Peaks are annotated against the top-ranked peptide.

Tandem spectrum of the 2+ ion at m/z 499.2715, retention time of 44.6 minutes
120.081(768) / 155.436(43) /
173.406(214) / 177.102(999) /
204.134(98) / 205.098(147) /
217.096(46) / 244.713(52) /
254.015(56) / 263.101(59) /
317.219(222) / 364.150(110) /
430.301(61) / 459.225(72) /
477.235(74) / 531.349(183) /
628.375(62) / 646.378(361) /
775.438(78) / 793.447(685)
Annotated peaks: imm F = 120.08, a2 = 177.10, y2 = 204.13, b2 = 205.10, int. FD = 263.10, y3 = 317.22, int. FDT = 364.15, y4 = 430.30, int. FDTL = 477.24, y5 = 531.35, y6 = 646.38, y7-H2O = 775.44, y7 = 793.45
ID: GFFDTLLGK
Confidence: 0.99
Alternatives: none
PTMs: none
Elemental formula: C48H72N10O13
Monoisotopic mass: 996.5280 Da
Precursor mass error: +0.4 ppm
Explained intensity: 88%
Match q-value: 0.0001
Observed mass: 996.528 Da
Order not fixed by the main ion series: G1-F2, G8-K9

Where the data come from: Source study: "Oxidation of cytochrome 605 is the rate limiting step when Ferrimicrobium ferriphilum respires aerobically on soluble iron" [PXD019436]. Sample from Ferrimicrobium acidiphilum DSM 19497. Sample details: strain: DSM 19497; material: cells. Peptides were generated by digestion with trypsin. Fragmentation was carried out by HCD, with Orbitrap Fusion as the instrument.